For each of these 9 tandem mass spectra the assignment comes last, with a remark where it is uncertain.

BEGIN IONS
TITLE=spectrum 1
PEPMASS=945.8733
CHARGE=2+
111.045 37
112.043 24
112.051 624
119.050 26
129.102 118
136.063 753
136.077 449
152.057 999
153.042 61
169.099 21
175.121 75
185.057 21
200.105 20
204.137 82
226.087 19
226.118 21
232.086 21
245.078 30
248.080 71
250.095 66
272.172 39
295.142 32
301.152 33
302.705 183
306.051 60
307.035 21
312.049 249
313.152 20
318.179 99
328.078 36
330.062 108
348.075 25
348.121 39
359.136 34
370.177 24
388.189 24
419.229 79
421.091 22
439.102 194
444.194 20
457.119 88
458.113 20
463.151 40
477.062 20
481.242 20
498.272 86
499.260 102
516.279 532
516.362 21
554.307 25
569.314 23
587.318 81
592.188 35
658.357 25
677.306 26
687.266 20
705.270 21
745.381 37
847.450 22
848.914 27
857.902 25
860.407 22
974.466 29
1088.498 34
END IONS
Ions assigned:
| m/z | ion |
|---|---|
| 204.137 | y2 +GK |
| 318.179 | y3 +N |
| 419.229 | y4 +T |
| 516.279 | y5 +P |
| 587.318 | y6 +A |
| 658.357 | y7 +A |
| 745.381 | y8 +S |
| 860.407 | y9 +D |
| 974.466 | y10 +N |
| 1088.498 | y11 +N |
| 129.102 | y1-H2O |
| 301.152 | y3-NH3 |
| 498.272 | y5-H2O |
| 499.260 | y5-NH3 |
| 569.314 | y6-H2O |
| 348.121 | b3-H3PO4 |
| 463.151 | b4-H3PO4 |
| 592.188 | b5-H3PO4 |
| 705.270 | b6-H3PO4 |
| 295.142 | PTN-H2O internal |
| 313.152 | PTN internal |
| 370.177 | PTNG internal |
| 136.077 | imm. Y |
Candidate: YS(+79.97)DDELNNDSAAPTNGK (prob. 99%)
Formula: C73H112N21O36P; Calculated mass: 1889.7316 Da; Taxon: Neurospora crassa

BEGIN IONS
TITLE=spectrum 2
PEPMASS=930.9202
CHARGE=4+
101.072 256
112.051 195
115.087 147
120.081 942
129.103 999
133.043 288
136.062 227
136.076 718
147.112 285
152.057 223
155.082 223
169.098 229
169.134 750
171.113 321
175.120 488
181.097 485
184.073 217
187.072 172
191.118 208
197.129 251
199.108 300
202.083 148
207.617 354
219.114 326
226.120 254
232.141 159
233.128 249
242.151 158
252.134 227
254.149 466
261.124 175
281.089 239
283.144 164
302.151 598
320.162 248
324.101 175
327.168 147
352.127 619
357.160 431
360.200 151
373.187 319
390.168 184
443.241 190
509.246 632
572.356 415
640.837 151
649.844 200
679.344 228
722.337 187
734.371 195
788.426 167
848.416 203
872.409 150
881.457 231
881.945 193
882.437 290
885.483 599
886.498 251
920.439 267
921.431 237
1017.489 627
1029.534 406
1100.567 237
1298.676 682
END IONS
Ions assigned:
| m/z | ion |
|---|---|
| 175.120 | y1 +R |
| 360.200 | y3 +AN |
| 572.356 | y5 +VL |
| 788.426 | y7 +TD |
| 885.483 | y8 +P |
| 443.241 | y8(2+) |
| 1029.534 | y10 +GS |
| 1100.567 | y11 +A |
| 1298.676 | y13 +PT |
| 649.844 | y13(2+) |
| 281.089 | b2 +S(+79.97)L |
| 352.127 | b3 +A |
| 640.837 | y13-H2O(2+) |
| 254.149 | b3-H3PO4 |
| 327.168 | PTAG internal |
| 357.160 | C(+57.02)PV internal |
| 101.072 | imm. Q |
| 120.081 | imm. F |
| 133.043 | imm. C(cam) |
| 136.076 | imm. Y |
Candidate: S(+79.97)LALQQNSDQEGMNSAFYC(+57.02)PVPTAGSPTDVLANR picked at isotope +2 (prob. 80%); alternatively anything else (prob. 20%)

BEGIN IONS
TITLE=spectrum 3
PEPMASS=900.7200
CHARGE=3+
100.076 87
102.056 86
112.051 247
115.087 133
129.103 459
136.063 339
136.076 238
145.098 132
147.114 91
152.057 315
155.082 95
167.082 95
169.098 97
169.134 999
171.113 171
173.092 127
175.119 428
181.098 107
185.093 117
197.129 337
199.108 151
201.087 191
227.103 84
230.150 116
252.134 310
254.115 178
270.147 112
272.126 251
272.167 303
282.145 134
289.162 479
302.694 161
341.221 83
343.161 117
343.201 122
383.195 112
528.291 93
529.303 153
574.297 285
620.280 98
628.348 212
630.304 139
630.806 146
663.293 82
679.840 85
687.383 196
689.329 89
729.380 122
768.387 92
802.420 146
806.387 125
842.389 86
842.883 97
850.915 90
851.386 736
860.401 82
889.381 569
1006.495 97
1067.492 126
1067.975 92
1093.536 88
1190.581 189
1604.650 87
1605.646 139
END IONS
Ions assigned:
| m/z | ion |
|---|---|
| 147.114 | y1 +K |
| 663.293 | y5 |
| 889.381 | y7 +PE |
| 129.103 | y1-H2O |
| 102.056 | imm. E |
Candidate: T(+79.97)EQKEATTEGEAAAEAIPEEEEEK picked at isotope +1 (prob. 25%); alternatively anything else (prob. 75%)

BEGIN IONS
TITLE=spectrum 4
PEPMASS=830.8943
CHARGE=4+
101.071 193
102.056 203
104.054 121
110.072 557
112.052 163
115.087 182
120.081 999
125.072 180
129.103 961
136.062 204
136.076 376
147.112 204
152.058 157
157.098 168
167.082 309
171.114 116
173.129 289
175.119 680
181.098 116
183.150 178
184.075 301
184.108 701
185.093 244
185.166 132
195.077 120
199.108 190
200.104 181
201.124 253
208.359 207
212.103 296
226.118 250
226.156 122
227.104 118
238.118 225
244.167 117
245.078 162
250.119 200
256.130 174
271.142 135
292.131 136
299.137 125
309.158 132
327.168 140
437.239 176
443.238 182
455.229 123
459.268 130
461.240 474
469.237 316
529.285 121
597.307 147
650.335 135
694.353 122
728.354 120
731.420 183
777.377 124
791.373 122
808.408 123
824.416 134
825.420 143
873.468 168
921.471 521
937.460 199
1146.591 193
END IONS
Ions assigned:
| m/z | ion |
|---|---|
| 175.119 | y1 +R |
| 459.268 | y4 +NVA |
| 824.416 | y7 +PHM |
| 921.471 | y8 +P |
| 461.240 | y8(2+) |
| 1146.591 | y10 +PQ |
| 212.103 | b2 +NP |
| 309.158 | b3 +P |
| 195.077 | b2-NH3 |
| 292.131 | b3-NH3 |
| 791.373 | b9-NH3 |
| 184.108 | a2 |
| 238.118 | PSA-H2O internal |
| 256.130 | PSA internal |
| 271.142 | AAQ internal |
| 327.168 | PSAA internal |
| 101.071 | imm. Q |
| 104.054 | imm. M |
| 110.072 | imm. H |
| 136.076 | imm. Y |
| 825.420 | y7 13C |
Candidate: NPPSAAQAAM(+15.99)PSLKPYHTQS(+79.97)PQPPHMNVAR picked at isotope +1 (prob. 55%); alternatively NPPSAAQAAM(+15.99)PS(+79.97)LKPYHTQSPQPPHMNVAR picked at isotope +1 (prob. 10%); alternatively NPPSAAQAAM(+15.99)PSLKPY(+79.97)HTQSPQPPHMNVAR picked at isotope +1 (prob. 10%); alternatively NPPS(+79.97)AAQAAM(+15.99)PSLKPYHTQSPQPPHMNVAR picked at isotope +1 (prob. 10%); alternatively anything else (prob. 15%)
Positional isomers that this scan does not fully resolve.

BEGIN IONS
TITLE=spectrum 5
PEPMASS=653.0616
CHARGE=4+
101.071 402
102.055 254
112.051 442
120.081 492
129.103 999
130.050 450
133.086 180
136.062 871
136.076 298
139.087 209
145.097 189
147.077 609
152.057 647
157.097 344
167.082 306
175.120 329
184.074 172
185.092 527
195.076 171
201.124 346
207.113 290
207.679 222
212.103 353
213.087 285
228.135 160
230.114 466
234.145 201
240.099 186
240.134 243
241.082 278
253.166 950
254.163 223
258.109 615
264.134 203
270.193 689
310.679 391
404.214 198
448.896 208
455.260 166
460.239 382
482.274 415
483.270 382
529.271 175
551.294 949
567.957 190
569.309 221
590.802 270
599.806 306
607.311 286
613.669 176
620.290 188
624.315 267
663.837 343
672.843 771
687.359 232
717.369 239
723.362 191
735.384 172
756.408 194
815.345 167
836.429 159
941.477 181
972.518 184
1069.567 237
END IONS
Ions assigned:
| m/z | ion |
|---|---|
| 147.077 | y1 +Q |
| 404.214 | y3 +KE |
| 620.290 | y5 +SE |
| 972.518 | y8 +RPV |
| 624.315 | y11(2+) +SST |
| 672.843 | y12(2+) +P |
| 448.896 | y12(3+) |
| 723.362 | y13(2+) +T |
| 270.193 | b2 +IR |
| 482.274 | b4 +PD |
| 130.050 | y1-NH3 |
| 258.109 | y2-H2O |
| 663.837 | y12-H2O(2+) |
| 253.166 | b2-NH3 |
| 175.120 | b3-H2O(2+) |
| 551.294 | b5-H3PO4 |
| 735.384 | b7-H3PO4 |
| 815.345 | b7-H2O |
| 836.429 | b8-H3PO4 |
| 529.271 | PSSTR internal |
| 101.071 | imm. Q |
| 102.055 | imm. E |
Candidate: IRPDS(+79.97)PSTTQTPSSTRPVSEKEQ picked at isotope +1 (prob. 55%); alternatively IRPDSPS(+79.97)TTQTPSSTRPVSEKEQ picked at isotope +1 (prob. 20%); alternatively IRPDSPST(+79.97)TQTPSSTRPVSEKEQ picked at isotope +1 (prob. 10%); alternatively IRPDSPSTT(+79.97)QTPSSTRPVSEKEQ picked at isotope +1 (prob. 10%)
Positional isomers that this scan does not fully resolve.
Taxon: Neurospora crassa

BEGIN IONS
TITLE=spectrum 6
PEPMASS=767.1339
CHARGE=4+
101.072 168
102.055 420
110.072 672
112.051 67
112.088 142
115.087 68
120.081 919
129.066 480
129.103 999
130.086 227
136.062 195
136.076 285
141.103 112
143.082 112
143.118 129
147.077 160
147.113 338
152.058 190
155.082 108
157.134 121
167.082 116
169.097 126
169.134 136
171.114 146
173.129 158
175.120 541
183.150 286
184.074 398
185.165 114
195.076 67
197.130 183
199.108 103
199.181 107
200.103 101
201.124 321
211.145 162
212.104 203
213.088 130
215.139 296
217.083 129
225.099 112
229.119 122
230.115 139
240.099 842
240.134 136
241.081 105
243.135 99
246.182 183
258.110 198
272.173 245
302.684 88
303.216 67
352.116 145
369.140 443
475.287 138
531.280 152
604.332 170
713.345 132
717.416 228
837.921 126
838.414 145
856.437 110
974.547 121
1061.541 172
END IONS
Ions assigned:
| m/z | ion |
|---|---|
| 147.113 | y1 +K |
| 246.182 | y2 +V |
| 475.287 | y4 +TQ |
| 604.332 | y5 +E |
| 717.416 | y6 +L |
| 974.547 | y8 +EK |
| 258.110 | b2 +EQ |
| 129.103 | y1-H2O |
| 130.086 | y1-NH3 |
| 240.099 | b2-H2O |
| 241.081 | b2-NH3 |
| 369.140 | b3-H2O |
| 102.055 | a1 |
| 230.115 | a2 |
| 101.072 | imm. Q |
| 110.072 | imm. H |
Candidate: EQEITSLSHKNSVLES(+79.97)EVEKLETQVK picked at isotope +1 (prob. 25%); alternatively EQEITS(+79.97)LSHKNSVLESEVEKLETQVK picked at isotope +1 (prob. 20%); alternatively EQEIT(+79.97)SLSHKNSVLESEVEKLETQVK picked at isotope +1 (prob. 15%); alternatively EQEITSLSHKNS(+79.97)VLESEVEKLETQVK picked at isotope +1 (prob. 15%); alternatively anything else (prob. 25%)
Positional isomers that this scan does not fully resolve.

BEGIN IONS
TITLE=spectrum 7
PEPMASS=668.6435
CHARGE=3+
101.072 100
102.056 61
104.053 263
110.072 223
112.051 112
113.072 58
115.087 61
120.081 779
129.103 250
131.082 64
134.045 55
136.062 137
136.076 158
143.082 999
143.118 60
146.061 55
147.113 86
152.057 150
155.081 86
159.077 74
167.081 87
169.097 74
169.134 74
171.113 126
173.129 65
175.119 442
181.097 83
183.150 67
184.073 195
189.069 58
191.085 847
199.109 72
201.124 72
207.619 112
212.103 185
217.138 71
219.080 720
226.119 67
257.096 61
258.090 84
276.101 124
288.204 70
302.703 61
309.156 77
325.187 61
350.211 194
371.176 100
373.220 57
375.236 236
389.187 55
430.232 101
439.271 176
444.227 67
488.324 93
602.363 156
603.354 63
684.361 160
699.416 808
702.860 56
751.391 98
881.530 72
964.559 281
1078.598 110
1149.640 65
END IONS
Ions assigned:
| m/z | ion |
|---|---|
| 175.119 | y1 +R |
| 288.204 | y2 +L |
| 375.236 | y3 +S |
| 488.324 | y4 +I |
| 602.363 | y5 +N |
| 699.416 | y6 +P |
| 350.211 | y6(2+) |
| 219.080 | b2 +SM |
| 389.187 | b4 +LG |
| 881.530 | y8-H3PO4 |
| 371.176 | b4-H2O |
| 191.085 | a2 |
| 258.090 | GMS-H2O internal |
| 276.101 | GMS internal |
| 325.187 | LPN internal |
| 104.053 | imm. M |
Candidate: SMLGMSMANTS(+79.97)LPNISLR picked at isotope +1 (prob. 75%); alternatively SMLGMSMANT(+79.97)SLPNISLR picked at isotope +1 (prob. 15%); alternatively SMLGMS(+79.97)MANTSLPNISLR picked at isotope +1 (prob. 5%)
Positional isomers that this scan does not fully resolve.
Taxon: Neurospora crassa

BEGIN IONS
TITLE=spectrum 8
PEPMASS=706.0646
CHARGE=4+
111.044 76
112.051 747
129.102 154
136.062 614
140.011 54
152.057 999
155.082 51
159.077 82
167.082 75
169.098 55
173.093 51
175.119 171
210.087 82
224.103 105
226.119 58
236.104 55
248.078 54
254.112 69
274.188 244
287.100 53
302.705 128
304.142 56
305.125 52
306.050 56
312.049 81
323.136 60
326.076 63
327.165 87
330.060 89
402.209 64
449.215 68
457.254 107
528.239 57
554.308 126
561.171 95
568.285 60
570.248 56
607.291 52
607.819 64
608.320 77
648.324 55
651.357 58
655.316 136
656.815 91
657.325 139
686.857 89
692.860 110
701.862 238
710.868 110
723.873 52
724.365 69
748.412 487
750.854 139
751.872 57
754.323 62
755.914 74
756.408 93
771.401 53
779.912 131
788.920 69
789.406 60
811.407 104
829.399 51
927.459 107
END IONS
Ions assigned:
| m/z | ion |
|---|---|
| 175.119 | y1 +R |
| 457.254 | y5 |
| 554.308 | y6 +P |
| 651.357 | y7 +P |
| 748.412 | y8 +P |
| 750.854 | y15(2+) |
| 159.077 | b2 +AS |
| 326.076 | b3 +S(+79.97) |
| 701.862 | y15-H3PO4(2+) |
| 779.912 | y17-H3PO4(2+) |
| 226.119 | PAG internal |
| 402.209 | SSAR internal |
Candidate: ASS(+79.97)PSSPPAGGSTGVSSARPSS(+79.97)PPPPGGAR picked at isotope +1 (prob. 30%); alternatively ASS(+79.97)PSSPPAGGSTGVSSARPS(+79.97)SPPPPGGAR picked at isotope +1 (prob. 10%); alternatively ASS(+79.97)PSSPPAGGSTGVSS(+79.97)ARPSSPPPPGGAR picked at isotope +1 (prob. 10%); alternatively ASS(+79.97)PSSPPAGGSTGVS(+79.97)SARPSSPPPPGGAR picked at isotope +1 (prob. 10%); alternatively anything else (prob. 40%)
Positional isomers that this scan does not fully resolve.

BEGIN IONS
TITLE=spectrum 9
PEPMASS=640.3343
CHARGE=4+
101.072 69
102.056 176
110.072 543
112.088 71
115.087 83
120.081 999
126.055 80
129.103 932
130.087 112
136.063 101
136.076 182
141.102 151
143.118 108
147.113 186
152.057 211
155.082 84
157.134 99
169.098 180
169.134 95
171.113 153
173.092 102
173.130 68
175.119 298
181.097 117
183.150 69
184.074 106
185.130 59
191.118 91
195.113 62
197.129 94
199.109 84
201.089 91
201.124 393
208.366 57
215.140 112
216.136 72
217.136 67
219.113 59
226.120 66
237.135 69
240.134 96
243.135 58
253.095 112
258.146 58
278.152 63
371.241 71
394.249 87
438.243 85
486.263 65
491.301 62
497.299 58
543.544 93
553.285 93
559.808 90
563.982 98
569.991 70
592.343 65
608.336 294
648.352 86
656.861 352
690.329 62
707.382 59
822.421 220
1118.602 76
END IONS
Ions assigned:
| m/z | ion |
|---|---|
| 175.119 | y1 +R |
| 553.285 | y5 |
| 822.421 | y8 +PTA |
| 1118.602 | y11 +PAK |
| 559.808 | y11(2+) |
| 608.336 | y12(2+) +P |
| 656.861 | y13(2+) +P |
| 438.243 | y13(3+) |
| 707.382 | y14(2+) +T |
| 216.136 | b2 +SK |
| 690.329 | b6 |
| 648.352 | y13-NH3(2+) |
| 199.109 | b2-NH3 |
| 592.343 | b6-H3PO4 |
| 240.134 | VAS-H2O internal |
| 258.146 | VAS internal |
| 491.301 | PPPAK internal |
| 110.072 | imm. H |
| 112.088 | imm. R-NH3 |
Candidate: SKT(+79.97)PPVVASTPTPPPAKPTAPSHGR (prob. 70%); alternatively SKTPPVVAST(+79.97)PTPPPAKPTAPSHGR (prob. 10%); alternatively anything else (prob. 20%)
Positional isomers that this scan does not fully resolve.

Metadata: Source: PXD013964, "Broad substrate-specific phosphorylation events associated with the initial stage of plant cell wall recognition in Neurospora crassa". Sample source (organism): Neurospora crassa. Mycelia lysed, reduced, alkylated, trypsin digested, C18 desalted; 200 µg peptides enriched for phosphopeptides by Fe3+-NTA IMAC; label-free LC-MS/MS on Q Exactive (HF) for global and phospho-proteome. The proteins had been digested by trypsin.